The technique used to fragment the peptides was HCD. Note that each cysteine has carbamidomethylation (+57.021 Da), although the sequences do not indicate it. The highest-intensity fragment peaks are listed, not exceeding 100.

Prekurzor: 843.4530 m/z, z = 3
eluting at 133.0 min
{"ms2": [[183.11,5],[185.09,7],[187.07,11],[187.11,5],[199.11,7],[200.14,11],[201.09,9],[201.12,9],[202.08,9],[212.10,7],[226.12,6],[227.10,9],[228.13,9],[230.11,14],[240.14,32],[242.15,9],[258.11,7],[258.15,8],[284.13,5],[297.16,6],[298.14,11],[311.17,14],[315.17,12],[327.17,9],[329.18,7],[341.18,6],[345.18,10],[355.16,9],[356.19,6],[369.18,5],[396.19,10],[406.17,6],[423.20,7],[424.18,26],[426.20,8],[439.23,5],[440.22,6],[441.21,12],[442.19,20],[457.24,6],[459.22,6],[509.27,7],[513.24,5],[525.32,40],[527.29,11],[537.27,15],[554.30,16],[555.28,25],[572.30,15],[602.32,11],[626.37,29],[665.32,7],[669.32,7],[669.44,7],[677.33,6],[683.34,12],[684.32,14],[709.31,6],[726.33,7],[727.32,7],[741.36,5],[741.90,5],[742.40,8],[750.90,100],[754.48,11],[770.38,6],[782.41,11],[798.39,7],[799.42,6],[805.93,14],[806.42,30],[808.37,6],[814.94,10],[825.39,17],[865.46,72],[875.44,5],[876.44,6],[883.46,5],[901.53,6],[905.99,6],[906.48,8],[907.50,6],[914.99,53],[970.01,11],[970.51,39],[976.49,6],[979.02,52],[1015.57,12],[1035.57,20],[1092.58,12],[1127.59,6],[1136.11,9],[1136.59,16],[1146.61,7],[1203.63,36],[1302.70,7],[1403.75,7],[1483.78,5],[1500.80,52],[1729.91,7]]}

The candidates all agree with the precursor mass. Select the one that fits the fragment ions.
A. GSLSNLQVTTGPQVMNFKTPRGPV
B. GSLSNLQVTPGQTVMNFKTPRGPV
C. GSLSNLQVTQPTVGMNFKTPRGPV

Option C, GSLSNLQVTQPTVGMNFKTPRGPV. How many b and y ions match? 18 for A, 18 for B and 23 for C.

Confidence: firm, 99%
Assigned peaks: SL-H2O internal 183.11, PT internal 199.11, NL-CO internal 200.14, SL internal 201.12, SN internal 202.08, TQ-H2O internal 212.10, QP internal 226.12, NL internal 228.13, TQ internal 230.11, b3-H2O 240.14, LQ internal 242.15, b3 258.15, LSN-H2O internal 297.16, QVT-H2O internal 311.17, LSN internal 315.17, b4-H2O 327.17, QVT internal 329.18, b4 345.18, NLQ internal 356.19, b5-H2O 441.21, b5-NH3 442.19, QVTQ internal 457.24, b5 459.22, y5 525.32, b6-H2O 554.30, b6-NH3 555.28, b6 572.30, y11^2 602.32, y6 626.37, b7-NH3 683.34, y14-H2O^2 741.90, y14-NH3^2 742.40, y14^2 750.90, b8-NH3 782.41, y15-H2O^2 805.93, y15-NH3^2 806.42, y15^2 814.94, y16^2 865.46, b9-NH3 883.46, y8 901.53, y17-H2O^2 905.99, y17-NH3^2 906.48, y17^2 914.99, y18-H2O^2 970.01, y18-NH3^2 970.51, y18^2 979.02, y9 1015.57, y19^2 1035.57, y20^2 1092.58, y21-NH3^2 1127.59, y21^2 1136.11, y10 1146.61, y11 1203.63, y12 1302.70, y13 1403.75, y14-NH3 1483.78, y14 1500.80, y16 1729.91